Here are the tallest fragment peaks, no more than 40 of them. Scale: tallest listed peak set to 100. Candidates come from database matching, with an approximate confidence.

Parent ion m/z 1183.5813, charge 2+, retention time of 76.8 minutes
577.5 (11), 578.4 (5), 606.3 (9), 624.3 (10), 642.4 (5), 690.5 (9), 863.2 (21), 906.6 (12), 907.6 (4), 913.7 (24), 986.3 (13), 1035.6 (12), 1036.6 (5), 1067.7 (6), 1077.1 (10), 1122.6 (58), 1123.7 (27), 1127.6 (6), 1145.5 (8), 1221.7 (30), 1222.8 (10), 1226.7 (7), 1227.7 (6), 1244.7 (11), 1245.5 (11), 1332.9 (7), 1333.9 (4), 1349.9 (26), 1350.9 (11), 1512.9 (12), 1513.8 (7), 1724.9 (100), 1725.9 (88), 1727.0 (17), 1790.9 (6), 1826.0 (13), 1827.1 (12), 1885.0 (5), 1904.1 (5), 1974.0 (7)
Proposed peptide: LTYYTPDYQVSETDILAAFR (confidence 0.99)
Modifications: none
Elemental formula: C109H160N24O35
Calculated mass: 2365.1478 Da
Backbone bonds with an ion: 11 of 19
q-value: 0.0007
Precursor neutral mass: 2365.148 Da
Order not fixed by the main ion series: L1-Y4, P6-D7, T13-D14, L16-A17, A18-R20
Assigned peaks:
577.5 → y5
578.4 → y5 M+1
624.3 → b5-H2O
642.4 → b5
690.5 → y6
863.2 → y15^2+
906.6 → y8
907.6 → y8 M+1
913.7 → y16^2+
986.3 → y17-H2O^2+
1035.6 → y9
1036.6 → y9 M+1
1067.7 → y18-H2O^2+
1122.6 → y10
1123.7 → y10 M+1
1127.6 → b9-H2O
1145.5 → b9
1221.7 → y11
1222.8 → y11 M+1
1226.7 → b10-H2O
1244.7 → b10
1332.9 → y12-NH3
1333.9 → y12-NH3 M+1
1349.9 → y12
1350.9 → y12 M+1
1512.9 → y13
1513.8 → y13 M+1
1724.9 → y15
1725.9 → y15 M+1
1826.0 → y16
1827.1 → y16 M+1
1885.0 → b16-H2O
1974.0 → b17

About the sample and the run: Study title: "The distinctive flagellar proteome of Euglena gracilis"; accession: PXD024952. The sample derives from Euglena gracilis. Proteomic study of the flagella and pellicle of the photosynthetic protist Euglena gracilis. Isolated flagellar and pellicle fractions were each compared with whole cell lysate, three replicates each, to find proteins enriched in each fraction. Proteins were subjected to digestion with trypsin. Mass spectrometer LTQ Orbitrap Velos, fragmentation CID. Fragments were measured at unit resolution, so match them within 0.5 m/z.